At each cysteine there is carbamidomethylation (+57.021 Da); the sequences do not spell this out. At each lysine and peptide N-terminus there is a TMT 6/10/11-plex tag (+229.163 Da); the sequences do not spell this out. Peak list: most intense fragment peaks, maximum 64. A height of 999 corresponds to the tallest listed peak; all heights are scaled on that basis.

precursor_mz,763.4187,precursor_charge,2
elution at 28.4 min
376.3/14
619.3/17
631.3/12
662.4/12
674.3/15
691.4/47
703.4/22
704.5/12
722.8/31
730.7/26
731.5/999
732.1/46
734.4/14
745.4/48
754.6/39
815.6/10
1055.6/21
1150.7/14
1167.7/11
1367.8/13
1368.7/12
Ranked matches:
1) ETNM(+15.99)TSLQK [0.90]
Mods: oxidation on M4
Monoisotopic mass: 1524.8223 Da
Precursor error: +0.3 ppm
Bonds covered: 1 of 8
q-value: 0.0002
Organism: Homo sapiens
Order taken from the database: E1-Q8
Fragment matches:
376.3  y1
703.4  b4-H2O
754.6  prec-H2O++

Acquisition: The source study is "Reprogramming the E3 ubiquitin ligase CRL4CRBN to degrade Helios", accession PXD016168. Species: Homo sapiens. Recorded for this sample: run type: fraction series; strain: Jurkat; material: cells; health: T-cell acute lymphoblastic leukemia cell line; time: 4 hours; tmt channels: vehicle (DMSO) x3, ALV1 1 µM, ALV2 1 µM; fraction: 18. Digest: trypsin. Fragmentation was carried out by CID, with Orbitrap Fusion Lumos as the instrument. Fragment m/z values are accurate only to about 0.5.